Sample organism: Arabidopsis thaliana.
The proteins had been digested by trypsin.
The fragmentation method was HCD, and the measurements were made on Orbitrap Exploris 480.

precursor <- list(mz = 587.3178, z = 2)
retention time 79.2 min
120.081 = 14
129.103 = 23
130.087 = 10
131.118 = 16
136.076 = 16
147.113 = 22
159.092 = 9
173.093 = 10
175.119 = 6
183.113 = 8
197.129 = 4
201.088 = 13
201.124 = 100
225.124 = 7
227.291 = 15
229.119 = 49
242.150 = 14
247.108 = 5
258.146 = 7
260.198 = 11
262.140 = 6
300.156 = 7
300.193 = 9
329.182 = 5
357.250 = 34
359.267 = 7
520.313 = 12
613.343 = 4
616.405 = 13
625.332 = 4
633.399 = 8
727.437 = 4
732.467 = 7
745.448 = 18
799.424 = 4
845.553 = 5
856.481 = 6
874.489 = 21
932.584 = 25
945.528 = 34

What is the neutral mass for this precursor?
The m/z less the proton mass (1.00728), all multiplied by 2, is 1172.621 Da.

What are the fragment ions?
147.113 y1 | 260.198 y2 | 359.267 y3 | 616.405 y6 | 745.448 y7 | 874.489 y8 | 945.528 y9 | 229.119 b2 | 300.156 b3 | 129.103 y1-H2O | 130.087 y1-NH3 | 300.193 y6-NH3^2 | 727.437 y7-H2O | 856.481 y8-H2O | 201.124 a2 | 173.093 internal AE-CO | 201.088 internal AE | 258.146 internal SGL

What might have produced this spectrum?
DLAEESGLVLK, probability 90%

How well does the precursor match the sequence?
Theory gives m/z 587.3217; the error is then -6.7 ppm.

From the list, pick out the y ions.
y1, y2, y3, y6, y7, y8 and y9.

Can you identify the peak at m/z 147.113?
The peak at m/z 147.113 belongs to y1, i.e. the last residue (K), charge 1+.